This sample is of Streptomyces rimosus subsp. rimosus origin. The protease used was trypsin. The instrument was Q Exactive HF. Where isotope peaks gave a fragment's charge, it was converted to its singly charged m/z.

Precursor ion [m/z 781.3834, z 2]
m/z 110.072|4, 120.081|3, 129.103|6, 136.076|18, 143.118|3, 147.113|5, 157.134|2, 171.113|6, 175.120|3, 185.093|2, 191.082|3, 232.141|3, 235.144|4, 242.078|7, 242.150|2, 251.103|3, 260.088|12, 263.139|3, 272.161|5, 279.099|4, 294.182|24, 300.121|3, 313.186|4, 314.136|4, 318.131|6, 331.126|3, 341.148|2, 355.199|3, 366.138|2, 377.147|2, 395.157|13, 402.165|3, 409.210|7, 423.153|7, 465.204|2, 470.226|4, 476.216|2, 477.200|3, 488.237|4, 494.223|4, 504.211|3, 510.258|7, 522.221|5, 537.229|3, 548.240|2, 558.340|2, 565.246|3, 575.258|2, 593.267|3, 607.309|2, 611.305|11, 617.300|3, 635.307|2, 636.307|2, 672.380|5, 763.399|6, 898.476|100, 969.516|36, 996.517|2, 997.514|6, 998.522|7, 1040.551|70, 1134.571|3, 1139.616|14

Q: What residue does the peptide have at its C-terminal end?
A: Arginine (R)

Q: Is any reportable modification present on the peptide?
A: Nope.

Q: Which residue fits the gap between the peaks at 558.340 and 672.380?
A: The distance between the peaks is 114.040, which fits the residue mass of asparagine (N), 114.043.

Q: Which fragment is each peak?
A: 175.120 = y1 +R | 232.141 = y2 +G | 558.340 = y6 | 672.380 = y7 +N | 898.476 = y9 +PE | 969.516 = y10 +A | 1040.551 = y11 +A | 1139.616 = y12 +V | 260.088 = b3 +GSD | 423.153 = b4 +Y | 522.221 = b5 +V | 242.078 = b3-H2O | 504.211 = b5-H2O | 395.157 = a4 | 494.223 = a5 | 143.118 = internal VA-CO | 171.113 = internal VA | 235.144 = internal YV-CO | 242.150 = internal VAA | 251.103 = internal DY-CO | 263.139 = internal YV | 279.099 = internal DY | 313.186 = internal AALG | 341.148 = internal PEN | 136.076 = Y immonium

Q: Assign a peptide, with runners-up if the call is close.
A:
  GSDYVAAPENAAALGR - 99%

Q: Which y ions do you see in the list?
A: y1, y2, y6, y7, y9, y10, y11 and y12.

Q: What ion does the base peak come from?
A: m/z 898.476 is identified as y9, representing the last 9 residues (PENAAALGR), charge 1+.